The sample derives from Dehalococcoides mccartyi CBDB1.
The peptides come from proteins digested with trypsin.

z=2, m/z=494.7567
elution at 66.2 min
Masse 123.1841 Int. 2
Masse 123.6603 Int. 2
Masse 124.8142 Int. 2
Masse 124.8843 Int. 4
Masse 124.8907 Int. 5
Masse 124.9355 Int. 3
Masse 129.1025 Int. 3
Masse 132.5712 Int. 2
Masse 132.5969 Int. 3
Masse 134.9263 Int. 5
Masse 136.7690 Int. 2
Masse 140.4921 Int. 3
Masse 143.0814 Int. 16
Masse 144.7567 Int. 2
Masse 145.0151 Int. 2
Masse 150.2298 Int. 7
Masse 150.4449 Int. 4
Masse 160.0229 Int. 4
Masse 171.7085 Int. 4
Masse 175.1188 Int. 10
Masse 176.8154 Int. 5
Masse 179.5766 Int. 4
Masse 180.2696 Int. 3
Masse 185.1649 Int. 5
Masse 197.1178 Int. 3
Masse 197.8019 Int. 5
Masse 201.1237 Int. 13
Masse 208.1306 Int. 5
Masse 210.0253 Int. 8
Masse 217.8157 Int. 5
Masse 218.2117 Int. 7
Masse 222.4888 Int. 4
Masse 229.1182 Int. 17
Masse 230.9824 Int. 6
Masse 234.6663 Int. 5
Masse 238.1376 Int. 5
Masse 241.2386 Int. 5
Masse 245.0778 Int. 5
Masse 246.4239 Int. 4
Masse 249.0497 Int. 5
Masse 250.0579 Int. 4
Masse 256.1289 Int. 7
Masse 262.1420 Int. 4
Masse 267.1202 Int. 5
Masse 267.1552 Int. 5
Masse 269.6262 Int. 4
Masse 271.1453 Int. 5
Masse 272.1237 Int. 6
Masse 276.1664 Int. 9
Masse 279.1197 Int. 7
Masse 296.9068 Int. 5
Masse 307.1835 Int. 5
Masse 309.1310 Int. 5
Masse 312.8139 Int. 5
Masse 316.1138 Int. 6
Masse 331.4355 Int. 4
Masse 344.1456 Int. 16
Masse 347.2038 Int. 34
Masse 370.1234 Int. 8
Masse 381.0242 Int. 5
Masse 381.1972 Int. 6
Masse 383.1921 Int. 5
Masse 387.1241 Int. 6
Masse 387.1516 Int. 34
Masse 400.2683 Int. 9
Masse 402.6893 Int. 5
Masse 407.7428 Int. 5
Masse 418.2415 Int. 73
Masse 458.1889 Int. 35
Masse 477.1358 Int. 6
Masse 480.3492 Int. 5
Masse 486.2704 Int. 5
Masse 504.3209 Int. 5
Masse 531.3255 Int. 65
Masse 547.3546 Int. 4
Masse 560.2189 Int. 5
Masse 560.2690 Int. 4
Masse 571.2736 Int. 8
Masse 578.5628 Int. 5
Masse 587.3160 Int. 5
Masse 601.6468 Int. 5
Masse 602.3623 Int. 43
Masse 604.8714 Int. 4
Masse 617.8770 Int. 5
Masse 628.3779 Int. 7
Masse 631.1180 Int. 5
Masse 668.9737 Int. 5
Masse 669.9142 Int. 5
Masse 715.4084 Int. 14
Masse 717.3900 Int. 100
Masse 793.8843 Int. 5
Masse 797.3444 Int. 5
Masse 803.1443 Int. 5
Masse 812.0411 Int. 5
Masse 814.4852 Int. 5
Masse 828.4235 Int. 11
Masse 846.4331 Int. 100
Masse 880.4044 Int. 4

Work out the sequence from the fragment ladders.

The precursor ion at m/z 494.7567 carries charge 2+, so its neutral mass is 987.499 Da.

y ladder (C-terminus first), start = water + proton (19.018):
y1 175.1188: +156.1010 = R
y2 276.1664: +101.0476 = T
y3 347.2038: +71.0374 = A
y4 418.2415: +71.0377 = A
y5 531.3255: +113.0840 = L/I
y6 602.3623: +71.0368 = A
y7 717.3900: +115.0277 = D
y8 846.4331: +129.0431 = E
From the last y ion to the intact peptide (MH+): 142.07 = a mass that would fit A + A

Beginning at a proton (1.007), read the b ions from the N-terminus:
b 143.0814: +142.0741 = a mass that would fit A + A
b 272.1237: +129.0423 = E
b 387.1516: +115.0279 = D
b 458.1889: +71.0373 = A
b 571.2736: +113.0847 = L/I

Result: [142.0741]EDALAATR, incomplete where a mass is shown. Any L could be I.

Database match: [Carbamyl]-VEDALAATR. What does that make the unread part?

[Carbamyl]-V weighs 142.074, for the gap of 142.0741.
The peptide's calculated mass is 987.499 Da.

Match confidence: strong, 90%
Interpreted peaks:
- b1, 143.0814
- y1, 175.1188
- internal ED, 245.0778
- b2, 272.1237
- y2, 276.1664
- internal EDA, 316.1138
- y3, 347.2038
- b3, 387.1516
- y4, 418.2415
- b4, 458.1889
- y5, 531.3255
- b5, 571.2736
- y6, 602.3623
- y7, 717.3900
- y8-H2O, 828.4235
- y8, 846.4331